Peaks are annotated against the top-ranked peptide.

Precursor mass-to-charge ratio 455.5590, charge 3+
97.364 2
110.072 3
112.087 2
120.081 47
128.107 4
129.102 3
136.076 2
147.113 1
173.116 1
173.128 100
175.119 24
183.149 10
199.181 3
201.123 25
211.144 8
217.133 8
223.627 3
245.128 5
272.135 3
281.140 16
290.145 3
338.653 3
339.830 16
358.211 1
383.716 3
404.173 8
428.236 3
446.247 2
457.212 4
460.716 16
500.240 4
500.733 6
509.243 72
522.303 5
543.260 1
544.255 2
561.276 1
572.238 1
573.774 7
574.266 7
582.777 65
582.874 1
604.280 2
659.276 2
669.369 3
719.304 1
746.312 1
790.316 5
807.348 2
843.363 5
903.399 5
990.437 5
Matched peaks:
y1 +R: 175.119
y2 +D: 290.145
y3 +R: 446.247
y3(2+): 223.627
y4 +D: 561.276
y4(2+): 281.140
y5(2+) +D: 338.653
y6 +M: 807.348
y6(2+): 404.173
y7(2+) +L: 460.716
y8(2+) +P: 509.243
y8(3+): 339.830
y9(2+) +F: 582.777
b2 +SI: 201.123
y2-H2O: 272.135
y3-H2O: 428.236
y4-H2O: 543.260
y5-NH3: 659.276
y6-NH3: 790.316
y7-NH3: 903.399
y8-H2O(2+): 500.240
y8-NH3(2+): 500.733
y9-H2O(2+): 573.774
y9-NH3(2+): 574.266
a2: 173.128
int PL-CO: 183.149
int PL: 211.144
int FP-CO: 217.133
int FP: 245.128
int IFP: 358.211
int PLMD: 457.212
int PLMDD: 572.238
immonium R-NH3: 112.087
immonium F: 120.081
Candidates: {"SIFPLMDDRDR": "confident"}
Molecular formula: C58H93N17O19S | Calculated mass: 1363.6554 Da | Bond coverage: 9 of 10 | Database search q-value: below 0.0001 | Protein match: Luciferase family protein (Pden_0326, A1AYU6) | Position in protein: 253-263 | Protein's organism: Paracoccus denitrificans | Neutral mass: 1363.655 Da | Residues the ladder does not order: S1-I2

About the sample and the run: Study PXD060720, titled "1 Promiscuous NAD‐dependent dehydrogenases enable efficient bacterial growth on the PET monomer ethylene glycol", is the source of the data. The sample derives from Paracoccus denitrificans SD1. The digestion used trypsin. Peptides were fragmented with HCD and the spectra were recorded on Orbitrap Exploris 480.